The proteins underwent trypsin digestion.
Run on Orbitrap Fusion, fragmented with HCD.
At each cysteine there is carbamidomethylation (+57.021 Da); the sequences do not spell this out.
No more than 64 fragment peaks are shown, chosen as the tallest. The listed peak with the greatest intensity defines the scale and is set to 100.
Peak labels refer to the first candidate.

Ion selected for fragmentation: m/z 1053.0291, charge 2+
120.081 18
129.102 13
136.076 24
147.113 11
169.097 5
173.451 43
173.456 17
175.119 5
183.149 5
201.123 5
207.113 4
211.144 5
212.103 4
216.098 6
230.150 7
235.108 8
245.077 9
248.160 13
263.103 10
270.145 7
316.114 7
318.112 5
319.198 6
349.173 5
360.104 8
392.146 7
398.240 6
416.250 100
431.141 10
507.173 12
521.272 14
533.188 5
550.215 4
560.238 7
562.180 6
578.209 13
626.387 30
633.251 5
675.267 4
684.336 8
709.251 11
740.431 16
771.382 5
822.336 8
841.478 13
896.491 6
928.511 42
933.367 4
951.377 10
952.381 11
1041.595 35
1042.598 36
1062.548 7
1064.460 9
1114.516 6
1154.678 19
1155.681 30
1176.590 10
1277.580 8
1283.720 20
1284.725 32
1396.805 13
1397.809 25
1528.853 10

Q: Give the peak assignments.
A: 147.113 -> y1; 248.160 -> y2; 319.198 -> y3; 416.250 -> y4; 626.387 -> y6; 740.431 -> y7; 841.478 -> y8; 928.511 -> y9; 1041.595 -> y10; 1154.678 -> y11; 1283.720 -> y12; 1396.805 -> y13; 263.103 -> b2; 392.146 -> b3; 507.173 -> b4; 578.209 -> b5; 709.251 -> b6; 822.336 -> b7; 951.377 -> b8; 1064.460 -> b9; 129.102 -> y1-H2O; 230.150 -> y2-H2O; 398.240 -> y4-H2O; 933.367 -> b8-H2O; 235.108 -> a2; 550.215 -> a5; 169.097 -> int(PA); 183.149 -> int(PL-CO); 201.123 -> int(LS); 211.144 -> int(PL); 212.103 -> int(NP); 216.098 -> int(TN); 245.077 -> int(DE); 270.145 -> int(PAT); 316.114 -> int(EDA); 318.112 -> int(DAM); 360.104 -> int(DED); 431.141 -> int(DEDA); 120.081 -> immonium F; 952.381 -> b8 13C; 1042.598 -> y10 13C; 1284.725 -> y12 13C

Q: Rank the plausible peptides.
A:
1. FDEDAMLEILSTNPLPATK: 99%

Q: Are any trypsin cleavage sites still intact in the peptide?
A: None present.

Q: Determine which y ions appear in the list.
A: y1, y2, y3, y4, y6, y7, y8, y9, y10, y11, y12 and y13.

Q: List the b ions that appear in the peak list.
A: b2, b3, b4, b5, b6, b7, b8 and b9.